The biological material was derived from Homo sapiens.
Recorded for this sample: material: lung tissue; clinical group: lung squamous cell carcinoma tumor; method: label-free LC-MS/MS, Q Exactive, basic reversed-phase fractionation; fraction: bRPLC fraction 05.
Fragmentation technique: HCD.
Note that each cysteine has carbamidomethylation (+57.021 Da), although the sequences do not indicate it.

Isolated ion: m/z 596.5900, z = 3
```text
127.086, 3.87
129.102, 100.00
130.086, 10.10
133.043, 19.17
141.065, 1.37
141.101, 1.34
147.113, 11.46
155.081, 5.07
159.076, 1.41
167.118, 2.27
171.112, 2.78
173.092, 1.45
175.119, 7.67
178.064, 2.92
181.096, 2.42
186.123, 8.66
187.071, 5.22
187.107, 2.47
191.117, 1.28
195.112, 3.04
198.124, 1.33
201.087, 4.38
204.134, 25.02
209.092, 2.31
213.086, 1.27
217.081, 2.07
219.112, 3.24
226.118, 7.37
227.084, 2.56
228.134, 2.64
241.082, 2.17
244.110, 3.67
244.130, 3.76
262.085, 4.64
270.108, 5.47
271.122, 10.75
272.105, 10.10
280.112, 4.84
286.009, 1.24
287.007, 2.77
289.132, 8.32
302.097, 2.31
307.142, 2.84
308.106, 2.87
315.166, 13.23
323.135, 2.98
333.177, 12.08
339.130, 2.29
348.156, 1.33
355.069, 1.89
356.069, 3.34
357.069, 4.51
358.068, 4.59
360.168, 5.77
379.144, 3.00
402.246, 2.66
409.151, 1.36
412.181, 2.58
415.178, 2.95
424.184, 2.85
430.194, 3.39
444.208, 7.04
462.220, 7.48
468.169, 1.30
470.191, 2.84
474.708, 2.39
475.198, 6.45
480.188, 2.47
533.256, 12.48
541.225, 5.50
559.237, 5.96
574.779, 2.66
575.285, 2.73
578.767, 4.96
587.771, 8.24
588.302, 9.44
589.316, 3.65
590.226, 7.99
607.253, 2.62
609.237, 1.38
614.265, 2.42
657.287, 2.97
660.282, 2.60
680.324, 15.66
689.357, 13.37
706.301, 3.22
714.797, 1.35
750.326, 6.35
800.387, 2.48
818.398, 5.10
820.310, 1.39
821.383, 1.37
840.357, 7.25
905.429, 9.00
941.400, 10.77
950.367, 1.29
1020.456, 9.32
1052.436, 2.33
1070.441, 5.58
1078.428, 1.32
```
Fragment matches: 147.113 (y1 +K), 204.134 (y2 +G), 333.177 (y3 +E), 462.220 (y4 +E), 533.256 (y5 +A), 680.324 (y6 +F), 840.357 (y7 +C), 941.400 (y8 +T), 1070.441 (y9 +E), 657.287 (y11++ +DK), 714.797 (y12++ +D), 750.326 (y13++ +A), 289.132 (b2 +CK), 360.168 (b3 +A), 475.198 (b4 +D), 590.226 (b5 +D), 424.184 (b7++ +KE), 474.708 (b8++ +T), 129.102 (y1-H2O), 130.086 (y1-NH3), 186.123 (y2-H2O), 187.107 (y2-NH3), 315.166 (y3-H2O), 444.208 (y4-H2O), 1052.436 (y9-H2O), 271.122 (b2-H2O), 272.105 (b2-NH3), 415.178 (b7-H2O++), 133.043 (a1), 302.097 (int ADD), 348.156 (int FAE), 379.144 (int CFA), 409.151 (int TCF), 430.194 (int KADD), 480.188 (int TCFA)
Top hit: CKADDKETCFAEEGK
Confidence: very high
Other candidates: none
PTMs: only the fixed ones
Monoisotopic mass: 1786.7502 Da
Precursor mass error: -1.1 ppm
Intensity explained: 60%
Backbone bonds with an ion: 13 of 14
Neutral mass: 1786.748 Da
Order not shown by the fragments: C1-K2